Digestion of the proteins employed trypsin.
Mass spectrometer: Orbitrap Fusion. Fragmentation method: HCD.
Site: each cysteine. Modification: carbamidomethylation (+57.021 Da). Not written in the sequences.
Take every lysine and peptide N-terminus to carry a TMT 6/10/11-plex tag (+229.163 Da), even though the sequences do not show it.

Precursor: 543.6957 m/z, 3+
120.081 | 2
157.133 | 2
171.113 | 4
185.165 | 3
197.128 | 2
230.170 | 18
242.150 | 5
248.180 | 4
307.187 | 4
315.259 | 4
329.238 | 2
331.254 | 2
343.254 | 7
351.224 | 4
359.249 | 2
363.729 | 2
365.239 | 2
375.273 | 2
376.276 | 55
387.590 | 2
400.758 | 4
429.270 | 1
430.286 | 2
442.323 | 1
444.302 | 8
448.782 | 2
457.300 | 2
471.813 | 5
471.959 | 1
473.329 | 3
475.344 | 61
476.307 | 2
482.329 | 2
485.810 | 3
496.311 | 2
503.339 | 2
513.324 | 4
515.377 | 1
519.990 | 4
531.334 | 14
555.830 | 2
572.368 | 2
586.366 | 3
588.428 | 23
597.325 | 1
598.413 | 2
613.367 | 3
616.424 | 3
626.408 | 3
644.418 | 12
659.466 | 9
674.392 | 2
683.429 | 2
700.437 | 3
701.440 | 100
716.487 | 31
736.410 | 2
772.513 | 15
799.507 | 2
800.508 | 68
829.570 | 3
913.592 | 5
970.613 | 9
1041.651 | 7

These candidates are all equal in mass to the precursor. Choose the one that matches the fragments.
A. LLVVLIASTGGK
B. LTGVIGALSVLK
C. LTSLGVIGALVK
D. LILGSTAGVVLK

Best fit: C
Count the b and y ions that match: 2 for A, 6 for B, 15 for C and 4 for D.

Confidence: confident, 99%
Ions assigned: [(376.276, "y1"), (475.344, "y2"), (588.428, "y3"), (659.466, "y4"), (716.487, "y5"), (829.570, "y6"), (343.254, "b1"), (444.302, "b2"), (531.334, "b3"), (644.418, "b4"), (701.440, "b5"), (800.508, "b6"), (913.592, "b7"), (970.613, "b8"), (1041.651, "b9"), (359.249, "y1-NH3"), (513.324, "b3-H2O"), (626.408, "b4-H2O"), (683.429, "b5-H2O"), (315.259, "a1"), (503.339, "a3"), (616.424, "a4"), (772.513, "a6"), (171.113, "int LG"), (242.150, "int IGA"), (230.170, "cleaved tag")]